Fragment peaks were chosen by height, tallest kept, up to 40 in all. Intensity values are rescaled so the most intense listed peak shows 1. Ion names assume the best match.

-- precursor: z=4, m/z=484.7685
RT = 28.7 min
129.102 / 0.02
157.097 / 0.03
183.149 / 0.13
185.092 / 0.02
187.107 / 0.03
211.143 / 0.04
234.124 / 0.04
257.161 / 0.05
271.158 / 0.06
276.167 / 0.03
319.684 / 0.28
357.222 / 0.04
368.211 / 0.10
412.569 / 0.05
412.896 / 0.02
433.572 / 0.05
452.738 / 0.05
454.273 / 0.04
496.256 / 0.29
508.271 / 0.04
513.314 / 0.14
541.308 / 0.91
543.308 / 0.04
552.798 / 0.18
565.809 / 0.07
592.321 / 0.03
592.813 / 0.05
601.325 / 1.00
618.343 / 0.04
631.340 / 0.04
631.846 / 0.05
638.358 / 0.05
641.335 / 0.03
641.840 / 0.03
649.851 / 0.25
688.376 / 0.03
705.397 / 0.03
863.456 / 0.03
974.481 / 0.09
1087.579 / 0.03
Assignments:
541.308  b6
649.851  y11(2+)
565.809  b11-18(2+)
433.572  y11(3+)
638.358  b7
543.308  y5-18
688.376  b13(2+)
641.840  y11-17(2+) iso1
641.335  y11-17(2+)
157.097  b2
129.102  a2
Likeliest peptide: GVVGEVPRPEQVQEALTK
Match probability: 0.60

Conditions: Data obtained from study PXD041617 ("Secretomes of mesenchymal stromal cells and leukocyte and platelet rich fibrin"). The sample analysed here came from Homo sapiens. Sample details: material: L-PRF conditioned medium; extract: conditioned medium, 3 kDa ultrafiltration. Digestion: trypsin. Instrument used: LTQ Orbitrap Elite. Fragmentation used: HCD.